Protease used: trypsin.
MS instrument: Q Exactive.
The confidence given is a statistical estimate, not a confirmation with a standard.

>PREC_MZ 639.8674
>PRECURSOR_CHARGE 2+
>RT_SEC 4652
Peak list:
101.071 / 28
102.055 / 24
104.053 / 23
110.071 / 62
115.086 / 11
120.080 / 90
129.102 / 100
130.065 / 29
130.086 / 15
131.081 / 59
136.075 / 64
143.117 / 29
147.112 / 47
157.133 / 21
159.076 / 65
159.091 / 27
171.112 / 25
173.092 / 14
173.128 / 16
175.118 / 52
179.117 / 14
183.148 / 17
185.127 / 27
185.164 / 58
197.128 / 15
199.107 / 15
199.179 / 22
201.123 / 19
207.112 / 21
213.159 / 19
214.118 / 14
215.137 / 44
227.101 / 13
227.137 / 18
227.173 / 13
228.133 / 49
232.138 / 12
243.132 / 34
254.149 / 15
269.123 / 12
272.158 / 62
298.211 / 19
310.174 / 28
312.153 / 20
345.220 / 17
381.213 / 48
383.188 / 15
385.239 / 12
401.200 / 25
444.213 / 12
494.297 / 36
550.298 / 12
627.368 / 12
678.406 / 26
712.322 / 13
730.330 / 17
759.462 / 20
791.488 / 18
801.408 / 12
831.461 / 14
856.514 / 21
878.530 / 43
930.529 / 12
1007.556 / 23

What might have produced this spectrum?
1. SALESLAIIAYK [almost certain]

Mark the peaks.
129.102 y1-H2O+; 159.076 b2+; 136.075 imm(Y); 272.158 b3+; 131.081 a2+; 381.213 y3+; 147.112 y1+; 878.530 y8+; 494.297 y4+; 310.174 y2+; 678.406 y6+; 401.200 b4+; 102.055 imm(E); 298.211 internal-LAI; 791.488 y7+; 383.188 b4-H2O+; 130.086 y1-NH3+; 254.149 b3-H2O+; 385.239 internal-SLAI

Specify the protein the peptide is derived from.
Segregation and condensation protein B (scpB, A0A0K2G9Y9), residues 137 to 148.

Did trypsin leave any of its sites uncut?
The peptide contains none.

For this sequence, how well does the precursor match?
Calculation gives m/z 639.8688, hence an error of -2.2 ppm.

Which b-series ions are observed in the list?
b2, b3 and b4.